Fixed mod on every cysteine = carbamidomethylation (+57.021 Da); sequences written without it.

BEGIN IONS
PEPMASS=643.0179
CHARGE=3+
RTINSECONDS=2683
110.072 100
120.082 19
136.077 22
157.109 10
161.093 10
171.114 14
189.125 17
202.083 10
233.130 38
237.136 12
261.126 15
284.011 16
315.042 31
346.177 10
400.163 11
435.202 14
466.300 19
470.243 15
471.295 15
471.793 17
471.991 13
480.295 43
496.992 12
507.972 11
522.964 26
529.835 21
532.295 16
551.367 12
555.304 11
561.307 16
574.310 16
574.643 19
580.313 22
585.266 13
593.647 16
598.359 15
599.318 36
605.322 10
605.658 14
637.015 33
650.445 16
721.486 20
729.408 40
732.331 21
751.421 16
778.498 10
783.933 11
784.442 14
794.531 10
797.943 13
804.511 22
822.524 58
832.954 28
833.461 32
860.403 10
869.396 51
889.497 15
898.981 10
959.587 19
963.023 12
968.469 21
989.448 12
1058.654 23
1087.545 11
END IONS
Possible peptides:
1) RPLLAVATHVHFDHSGGL - high
Modifications: none; Chemical formula: C87H135N27O23; Mass error: +4.9 ppm; From protein: Acyl-coenzyme A thioesterase MBLAC2 (MBLAC2, Q68D91); Species: Homo sapiens; Observed mass: 1926.032 Da; Stretches of unproven order: R1-A5, S15-G16, G17-L18
Fragment matches:
110.072,Imm-H
120.082,Imm-F
171.114,y2-H2O
189.125,y2
202.083,internal SGG
237.136,b2-NH3
400.163,internal HFD
435.202,y8(2+)
470.243,y5
471.295,b9-H2O(2+)
471.793,b9-H2O(2+) 13C
480.295,b9(2+)
529.835,b10(2+)
551.367,b5
585.266,y6
598.359,b11(2+)
637.015,p-H2O(3+)
650.445,b6
721.486,b7
729.408,b13(2+)
732.331,y7
794.531,a8
797.943,b14(2+)
804.511,b8-H2O
822.524,b8
832.954,b15-NH3(2+)
833.461,b15-NH3(2+) 13C
869.396,y8
959.587,b9
968.469,y9
1058.654,b10

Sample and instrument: Species of origin: Homo sapiens. The spectra were recorded with HCD fragmentation.